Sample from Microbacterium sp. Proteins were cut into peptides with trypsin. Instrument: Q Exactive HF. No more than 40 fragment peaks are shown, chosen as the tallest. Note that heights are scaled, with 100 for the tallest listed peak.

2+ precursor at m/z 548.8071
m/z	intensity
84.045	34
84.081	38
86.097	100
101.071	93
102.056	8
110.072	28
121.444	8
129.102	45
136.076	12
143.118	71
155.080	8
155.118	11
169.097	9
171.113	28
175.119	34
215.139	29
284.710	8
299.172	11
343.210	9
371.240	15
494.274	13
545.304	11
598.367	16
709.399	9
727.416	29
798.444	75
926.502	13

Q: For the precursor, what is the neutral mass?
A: 1095.600 Da, calculated as (m/z − 1.00728) × 2.

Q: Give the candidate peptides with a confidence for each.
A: GLQAENIRPV
P(correct): 0.99

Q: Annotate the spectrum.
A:
215.139 y2
371.240 y3
598.367 y5
727.416 y6
798.444 y7
926.502 y8
171.113 b2
299.172 b3
709.399 y6-H2O
143.118 a2
84.045 immonium E-H2O
86.097 immonium L/I
101.071 immonium Q
102.056 immonium E

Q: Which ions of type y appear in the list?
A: y2, y3, y5, y6, y7 and y8.

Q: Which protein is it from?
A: Cold-shock protein (NMQ05_00255, A0ACD4B6E2, Microbacterium maritypicum), residues 59 to 68.

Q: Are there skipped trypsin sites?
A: The peptide contains none.

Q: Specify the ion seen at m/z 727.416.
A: m/z 727.416 represents y6, namely the last 6 residues (ENIRPV), charge 1+.